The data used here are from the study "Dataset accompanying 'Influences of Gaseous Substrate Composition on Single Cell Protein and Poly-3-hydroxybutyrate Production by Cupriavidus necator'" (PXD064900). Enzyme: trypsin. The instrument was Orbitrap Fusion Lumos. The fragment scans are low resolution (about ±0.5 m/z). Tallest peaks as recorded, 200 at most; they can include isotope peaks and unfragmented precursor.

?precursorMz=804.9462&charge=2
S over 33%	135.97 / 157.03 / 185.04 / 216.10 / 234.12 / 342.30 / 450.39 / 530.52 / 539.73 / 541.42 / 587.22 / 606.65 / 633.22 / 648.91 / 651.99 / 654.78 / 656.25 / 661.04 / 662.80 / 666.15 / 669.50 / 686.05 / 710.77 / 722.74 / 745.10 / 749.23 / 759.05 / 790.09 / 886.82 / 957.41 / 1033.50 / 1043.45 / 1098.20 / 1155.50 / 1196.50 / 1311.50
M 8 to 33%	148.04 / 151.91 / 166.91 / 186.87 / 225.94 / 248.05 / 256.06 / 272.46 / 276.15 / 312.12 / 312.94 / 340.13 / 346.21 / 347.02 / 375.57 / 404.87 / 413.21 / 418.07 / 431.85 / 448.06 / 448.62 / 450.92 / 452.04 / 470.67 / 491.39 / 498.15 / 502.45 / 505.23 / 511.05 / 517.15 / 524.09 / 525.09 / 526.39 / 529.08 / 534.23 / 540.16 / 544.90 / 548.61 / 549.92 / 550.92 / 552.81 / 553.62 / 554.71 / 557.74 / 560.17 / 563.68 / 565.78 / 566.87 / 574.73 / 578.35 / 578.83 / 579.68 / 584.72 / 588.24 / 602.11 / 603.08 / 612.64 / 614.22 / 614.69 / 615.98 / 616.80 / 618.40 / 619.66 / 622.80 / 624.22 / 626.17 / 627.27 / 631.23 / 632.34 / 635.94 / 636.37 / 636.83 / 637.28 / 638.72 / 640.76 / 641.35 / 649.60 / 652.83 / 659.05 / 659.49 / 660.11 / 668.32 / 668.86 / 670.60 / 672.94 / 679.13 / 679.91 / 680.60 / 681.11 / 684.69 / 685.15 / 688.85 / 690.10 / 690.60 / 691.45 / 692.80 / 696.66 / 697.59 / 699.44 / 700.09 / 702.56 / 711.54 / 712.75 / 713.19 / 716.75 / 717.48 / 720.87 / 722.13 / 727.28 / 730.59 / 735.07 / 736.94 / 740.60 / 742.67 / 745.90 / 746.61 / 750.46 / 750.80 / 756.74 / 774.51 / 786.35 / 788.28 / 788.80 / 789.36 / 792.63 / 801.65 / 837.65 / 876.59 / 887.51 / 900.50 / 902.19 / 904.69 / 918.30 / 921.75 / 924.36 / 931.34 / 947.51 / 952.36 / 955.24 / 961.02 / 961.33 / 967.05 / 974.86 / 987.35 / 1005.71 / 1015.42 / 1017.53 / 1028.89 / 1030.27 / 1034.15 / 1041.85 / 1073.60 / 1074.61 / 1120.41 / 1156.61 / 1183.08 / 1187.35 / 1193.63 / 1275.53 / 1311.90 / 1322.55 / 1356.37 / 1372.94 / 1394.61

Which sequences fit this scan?
ALIDYDATLKSALSK [secure]

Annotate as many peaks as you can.
b2 185.04, y12 1311.50, a2 157.03, y2 234.12, y12²⁺ 656.25, y11 1196.50, y10 1033.50, y6 633.22, imm Y 135.97, y5 505.23, y4 418.07, y3 347.02, b4 413.21

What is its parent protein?
Small ribosomal subunit protein uS9 (rpsI, Q0KED8), residues 86 to 100.

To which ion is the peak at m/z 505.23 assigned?
Identity of m/z 505.23: y5 - the last 5 residues (SALSK), charge 1+.

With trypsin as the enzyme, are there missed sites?
Yes, 1; the enzyme did not cut after K10.